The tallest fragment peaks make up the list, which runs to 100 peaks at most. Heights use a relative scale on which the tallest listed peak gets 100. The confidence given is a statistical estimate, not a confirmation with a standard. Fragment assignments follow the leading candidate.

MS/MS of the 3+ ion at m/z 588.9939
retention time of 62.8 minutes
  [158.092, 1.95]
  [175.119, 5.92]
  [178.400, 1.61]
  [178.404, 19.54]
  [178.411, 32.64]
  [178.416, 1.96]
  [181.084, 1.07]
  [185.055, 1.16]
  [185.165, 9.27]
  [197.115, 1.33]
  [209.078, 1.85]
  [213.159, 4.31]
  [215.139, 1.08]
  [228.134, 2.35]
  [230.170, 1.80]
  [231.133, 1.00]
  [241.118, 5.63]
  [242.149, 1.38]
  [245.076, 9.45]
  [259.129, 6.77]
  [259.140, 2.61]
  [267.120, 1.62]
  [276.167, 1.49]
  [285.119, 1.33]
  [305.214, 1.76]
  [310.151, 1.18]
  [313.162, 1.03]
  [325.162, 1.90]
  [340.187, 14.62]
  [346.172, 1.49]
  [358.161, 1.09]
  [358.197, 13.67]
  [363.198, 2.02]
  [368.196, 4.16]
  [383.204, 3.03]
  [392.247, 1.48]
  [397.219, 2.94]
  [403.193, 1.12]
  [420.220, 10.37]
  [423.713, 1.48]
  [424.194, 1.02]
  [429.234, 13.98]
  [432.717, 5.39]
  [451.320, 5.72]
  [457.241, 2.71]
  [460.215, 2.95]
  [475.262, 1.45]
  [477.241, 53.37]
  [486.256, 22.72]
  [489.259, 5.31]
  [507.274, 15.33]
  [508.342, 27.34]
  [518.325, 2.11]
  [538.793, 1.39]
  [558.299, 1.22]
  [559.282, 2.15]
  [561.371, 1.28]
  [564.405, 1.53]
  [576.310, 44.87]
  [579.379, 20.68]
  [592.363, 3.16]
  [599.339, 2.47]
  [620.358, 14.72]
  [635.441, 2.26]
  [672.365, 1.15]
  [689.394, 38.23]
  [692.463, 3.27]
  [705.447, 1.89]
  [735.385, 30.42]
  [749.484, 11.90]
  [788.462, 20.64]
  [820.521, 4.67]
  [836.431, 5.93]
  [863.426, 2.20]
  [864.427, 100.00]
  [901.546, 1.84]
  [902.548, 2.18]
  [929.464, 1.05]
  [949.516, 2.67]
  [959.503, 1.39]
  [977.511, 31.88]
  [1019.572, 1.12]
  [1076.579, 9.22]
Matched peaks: y1 +R (175.12), y2 +T (276.17), y3 +S (363.20), y4 +G (420.22), y5 +G (477.24), y6 +V (576.31), y7 +L (689.39), y8 +V (788.46), y9 +I (901.55), b1 +(+304.21)-S (392.25), b2 +D (507.27), b3 +I (620.36), b4 +D (735.39), b5 +E (864.43), b6 +I (977.51), b7 +V (1076.58), y1-NH3 (158.09), y2-NH3 (259.14), y3-NH3 (346.17), y4-NH3 (403.19), y5-NH3 (460.22), y6-H2O (558.30), y6-NH3 (559.28), y7-NH3 (672.37), b2-H2O (489.26), b6-H2O (959.50), a3 (592.36), a5 (836.43), a6 (949.52), IV-CO internal (185.17), IV internal (213.16), DE internal (245.08), IDE internal (358.16), intact tag (305.21)
Top hit: (+304.21)-SDIDEIVLVGGSTR (99%)
PTMs: a TMTpro tag on the N-terminus | Theoretical neutral mass: 1763.9590 Da | Precursor error: +0.5 ppm | Share of listed intensity explained: 62% | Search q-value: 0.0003 | Protein match: Endoplasmic reticulum chaperone BiP (HSPA5, P11021) | Location: 354-367

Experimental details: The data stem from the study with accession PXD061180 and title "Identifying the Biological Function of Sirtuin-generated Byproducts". Organism: Homo sapiens. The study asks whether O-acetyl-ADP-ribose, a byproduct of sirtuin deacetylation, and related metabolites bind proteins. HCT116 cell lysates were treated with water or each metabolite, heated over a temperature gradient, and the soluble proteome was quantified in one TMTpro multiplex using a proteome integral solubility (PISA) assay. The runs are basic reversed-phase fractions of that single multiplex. The sample: strain: HCT116; material: cell lysate; extract: soluble fraction after 48-58 °C heat gradient; multiplexed treatments: water control, O-acetyl-ADP-ribose, ADP-ribose, nicotinamide, NAD, AMP (1 mM each). Proteins were subjected to digestion with trypsin. MS/MS on Orbitrap Fusion Lumos, fragmentation by HCD.